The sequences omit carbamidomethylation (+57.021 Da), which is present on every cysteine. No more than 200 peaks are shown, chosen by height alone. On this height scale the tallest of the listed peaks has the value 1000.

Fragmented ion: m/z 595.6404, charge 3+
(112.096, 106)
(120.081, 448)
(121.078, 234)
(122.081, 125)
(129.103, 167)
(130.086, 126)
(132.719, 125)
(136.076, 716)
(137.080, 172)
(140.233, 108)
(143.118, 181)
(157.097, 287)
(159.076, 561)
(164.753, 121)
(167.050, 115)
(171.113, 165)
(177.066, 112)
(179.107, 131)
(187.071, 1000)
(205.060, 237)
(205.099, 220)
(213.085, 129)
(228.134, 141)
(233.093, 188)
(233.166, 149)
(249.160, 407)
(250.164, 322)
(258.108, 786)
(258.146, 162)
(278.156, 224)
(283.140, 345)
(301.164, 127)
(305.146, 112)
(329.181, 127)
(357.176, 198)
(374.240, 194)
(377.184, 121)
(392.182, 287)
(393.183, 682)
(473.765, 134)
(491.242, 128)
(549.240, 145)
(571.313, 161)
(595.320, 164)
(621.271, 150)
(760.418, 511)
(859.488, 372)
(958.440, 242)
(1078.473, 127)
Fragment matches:
b2: 187.071
b3: 258.108
a2: 159.076
y7: 760.418
y8: 859.488
int. PGQ: 283.140
b4: 357.176
y3: 374.240
y1-H2O: 129.103
y2-NH3: 258.146
y11 2+: 571.313
y3-NH3 2+: 179.107
a4: 329.181
y1-NH3: 130.086
Assignment: DAAVATDPGQVTDAVVQK - probable, 90%
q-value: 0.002 | Order taken from the database: D1-A2, A5-D7, P8-Q10, T12-V15, V16-K18

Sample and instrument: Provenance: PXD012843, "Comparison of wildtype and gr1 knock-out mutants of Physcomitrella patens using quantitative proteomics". Sample organism: Physcomitrium patens. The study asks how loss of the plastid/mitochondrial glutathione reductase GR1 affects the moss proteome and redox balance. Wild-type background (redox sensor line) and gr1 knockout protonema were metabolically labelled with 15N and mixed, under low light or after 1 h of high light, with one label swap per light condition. Sample conditions: material: protonema; treatment: high light; time: 1 h; mixed genotypes: wild type background (plastid roGFP2 sensor line) and gr1 knockout. The peptides result from digestion with trypsin. Note that the data were acquired on Q Exactive with HCD fragmentation.